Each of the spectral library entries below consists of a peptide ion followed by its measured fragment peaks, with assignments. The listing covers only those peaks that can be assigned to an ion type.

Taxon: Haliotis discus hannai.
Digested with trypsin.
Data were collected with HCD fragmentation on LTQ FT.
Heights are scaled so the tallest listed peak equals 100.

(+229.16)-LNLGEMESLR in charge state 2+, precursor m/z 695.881
- 158.092, 7 (y1-NH3)
- 175.119, 31 (y1)
- 230.170, 100 (cleaved tag)
- 271.176, 5 (y2-NH3)
- 288.202, 4 (y2)
- 315.259, 15 (a1)
- 343.254, 18 (b1)
- 348.122, 2 (internal MES)
- 358.208, 4 (y3-NH3)
- 375.234, 16 (y3)
- 457.296, 20 (b2)
- 542.385, 5 (a3)
- 570.380, 9 (b3)
- 627.401, 8 (b4)
- 635.317, 10 (y5)
- 687.368, 3 (precursor-NH3++)
- 728.450, 5 (a5)
- 756.444, 30 (b5)
- 821.380, 9 (y7)
- 859.488, 2 (a6)
- 887.485, 11 (b6)
- 934.464, 7 (y8)
- 988.531, 3 (a7)
- 1016.527, 8 (b7)
- 1031.481, 4 (y9-NH3)
- 1048.509, 12 (y9)
- 1085.550, 4 (b8-H2O)
- 1103.557, 6 (b8)
Conf.: 99%

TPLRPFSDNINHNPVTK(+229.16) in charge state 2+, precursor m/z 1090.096
- 171.112, 2 (a2)
- 199.107, 3 (b2)
- 230.170, 41 (cleaved tag)
- 252.108, 7 (internal NH)
- 312.191, 3 (b3)
- 376.275, 38 (y1)
- 440.298, 2 (a4)
- 451.265, 5 (b4-NH3)
- 468.292, 17 (b4)
- 477.323, 49 (y2)
- 576.391, 5 (y3)
- 655.433, 5 (y4-H2O)
- 673.443, 100 (y4)
- 696.852, 3 (b12++)
- 745.364, 4 (b13-NH3++)
- 753.875, 9 (b13++)
- 770.459, 5 (y5-NH3)
- 787.486, 26 (y5)
- 802.400, 3 (b14++)
- 856.448, 3 (y13++)
- 856.951, 3 (y13++ iso1)
- 896.462, 2 (b8-H2O)
- 914.471, 36 (b8)
- 924.544, 10 (y6)
- 934.497, 3 (y14++)
- 1028.513, 5 (b9)
- 1038.589, 6 (y7)
- 1081.086, 7 (precursor-H2O++)
- 1081.584, 16 (precursor-NH3++)
- 1113.604, 5 (a10)
- 1141.595, 4 (b10)
- 1227.647, 2 (a11)
- 1248.684, 3 (y9-NH3)
- 1255.641, 10 (b11)
- 1265.716, 11 (y9)
- 1364.708, 4 (a12)
- 1392.703, 7 (b12)
- 1478.747, 5 (a13)
- 1489.718, 3 (b13-NH3)
- 1506.744, 12 (b13)
- 1674.875, 4 (a15)
- 1694.865, 2 (y13-NH3)
- 1702.864, 2 (b15)
- 1711.891, 6 (y13)
Conf.: 99%

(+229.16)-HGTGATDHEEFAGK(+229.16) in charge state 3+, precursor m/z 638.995
- 120.081, 11 (immonium F)
- 225.098, 6 (internal DH-CO)
- 230.170, 100 (cleaved tag)
- 239.113, 7 (internal HE-CO)
- 249.098, 9 (internal HE-H2O)
- 253.093, 8 (internal DH)
- 259.092, 5 (internal EE)
- 267.108, 17 (internal HE)
- 376.275, 51 (y1)
- 378.140, 12 (internal HEE-H2O)
- 396.151, 6 (internal HEE)
- 426.213, 8 (b7-H2O++)
- 433.297, 98 (y2)
- 435.219, 52 (b7++)
- 494.743, 19 (b8-H2O++)
- 503.748, 52 (b8++)
- 504.333, 100 (y3)
- 523.777, 4 (y7++)
- 559.264, 12 (b9-H2O++)
- 568.269, 51 (b9++)
- 623.786, 8 (b10-H2O++)
- 625.361, 6 (a5)
- 632.790, 33 (b10++)
- 651.402, 77 (y4)
- 653.356, 8 (b5)
- 706.324, 5 (b11++)
- 736.393, 5 (b6-H2O)
- 754.404, 4 (b6)
- 762.434, 14 (y5-H2O)
- 780.444, 50 (y5)
- 851.419, 7 (b7-H2O)
- 869.430, 52 (b7)
- 891.476, 7 (y6-H2O)
- 909.486, 24 (y6)
- 1006.490, 5 (b8)
- 1046.544, 5 (y7)
Conf.: 99%